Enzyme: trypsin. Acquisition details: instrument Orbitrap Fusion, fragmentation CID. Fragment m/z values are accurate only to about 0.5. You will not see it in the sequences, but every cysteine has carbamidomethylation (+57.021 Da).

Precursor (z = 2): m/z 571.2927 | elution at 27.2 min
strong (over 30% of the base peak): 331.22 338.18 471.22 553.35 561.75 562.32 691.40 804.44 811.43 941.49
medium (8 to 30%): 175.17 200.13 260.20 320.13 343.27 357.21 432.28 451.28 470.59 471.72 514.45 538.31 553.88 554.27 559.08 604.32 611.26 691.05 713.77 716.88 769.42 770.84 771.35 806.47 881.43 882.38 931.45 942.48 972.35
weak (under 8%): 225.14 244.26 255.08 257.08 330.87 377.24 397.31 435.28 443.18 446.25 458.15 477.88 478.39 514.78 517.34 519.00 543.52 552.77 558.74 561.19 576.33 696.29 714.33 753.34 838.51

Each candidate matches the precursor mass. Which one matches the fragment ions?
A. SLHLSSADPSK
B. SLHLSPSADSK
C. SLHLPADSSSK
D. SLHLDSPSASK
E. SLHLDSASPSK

The answer is A, SLHLSSADPSK.

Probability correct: 0.99
Peaks accounted for:
320.13: b3-H2O
331.22: y3
338.18: b3
446.25: y4
451.28: b4
471.22: y9++
517.34: y5
538.31: b5
562.32: precursor-H2O++
604.32: y6
691.40: y7
696.29: b7
804.44: y8
811.43: b8
941.49: y9
942.48: y9 13C